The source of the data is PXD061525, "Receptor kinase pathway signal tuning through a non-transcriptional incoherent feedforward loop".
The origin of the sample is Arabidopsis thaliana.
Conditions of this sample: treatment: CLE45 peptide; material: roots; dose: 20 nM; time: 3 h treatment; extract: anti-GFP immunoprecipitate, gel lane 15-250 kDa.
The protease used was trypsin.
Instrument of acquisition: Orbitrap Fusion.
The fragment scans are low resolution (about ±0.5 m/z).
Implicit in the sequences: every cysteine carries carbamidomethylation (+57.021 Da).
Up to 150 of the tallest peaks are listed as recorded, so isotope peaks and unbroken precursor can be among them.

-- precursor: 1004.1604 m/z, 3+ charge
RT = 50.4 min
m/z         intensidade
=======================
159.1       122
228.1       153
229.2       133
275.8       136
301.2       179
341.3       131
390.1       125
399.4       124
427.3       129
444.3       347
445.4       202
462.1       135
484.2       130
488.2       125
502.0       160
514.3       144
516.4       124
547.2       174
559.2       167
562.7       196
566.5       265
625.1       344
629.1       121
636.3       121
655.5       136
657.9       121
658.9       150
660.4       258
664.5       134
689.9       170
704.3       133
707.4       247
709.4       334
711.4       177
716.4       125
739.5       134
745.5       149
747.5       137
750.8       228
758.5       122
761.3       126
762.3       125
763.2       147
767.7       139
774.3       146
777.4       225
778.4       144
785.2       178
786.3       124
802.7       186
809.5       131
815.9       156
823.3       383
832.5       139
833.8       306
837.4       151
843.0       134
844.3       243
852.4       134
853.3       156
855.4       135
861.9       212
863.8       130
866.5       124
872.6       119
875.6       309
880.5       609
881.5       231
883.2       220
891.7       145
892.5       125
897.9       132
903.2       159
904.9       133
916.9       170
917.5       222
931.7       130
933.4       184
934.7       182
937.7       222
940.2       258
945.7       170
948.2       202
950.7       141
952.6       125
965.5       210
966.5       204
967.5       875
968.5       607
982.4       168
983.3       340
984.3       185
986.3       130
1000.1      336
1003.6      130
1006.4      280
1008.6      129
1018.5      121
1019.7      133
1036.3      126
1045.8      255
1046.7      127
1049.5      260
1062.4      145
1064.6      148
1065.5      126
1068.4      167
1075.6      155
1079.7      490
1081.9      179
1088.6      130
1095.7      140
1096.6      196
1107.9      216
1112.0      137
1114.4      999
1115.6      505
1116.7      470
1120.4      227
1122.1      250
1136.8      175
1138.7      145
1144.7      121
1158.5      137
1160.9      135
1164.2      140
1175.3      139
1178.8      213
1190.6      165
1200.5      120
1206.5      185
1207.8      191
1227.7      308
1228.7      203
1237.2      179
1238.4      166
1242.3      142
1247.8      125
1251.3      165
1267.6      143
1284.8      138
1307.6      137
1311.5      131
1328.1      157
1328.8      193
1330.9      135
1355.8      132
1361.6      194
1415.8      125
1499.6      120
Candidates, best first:
1. KVIYCTSLNWSADGSTLFSGYTDGVIR, probability 0.99
PTMs: only the fixed ones
Elemental formula: C134H204N34O43S
Matched intensity: 25%
Source protein: Small ribosomal subunit protein RACK1z (RACK1A, O24456)
Species: Arabidopsis thaliana
Order not shown by the fragments: K1-V2, Y4-C5, T6-S7, W10-G14, G24-R27
Fragment annotation: {"444.3": "y4", "559.2": "y5", "660.4": "y6", "823.3": "y7", "880.5": "y8", "967.5": "y9", "1114.4": "y10", "1227.7": "y11", "1328.8": "y12", "1415.8": "y13", "228.1": "b2", "341.3": "b3", "664.5": "b5", "852.4": "b7", "965.5": "b8", "1079.7": "b9", "159.1": "Imm-W", "881.5": "y8 iso1", "968.5": "y9 iso1", "1115.6": "y10 iso1", "1228.7": "y11 iso1"}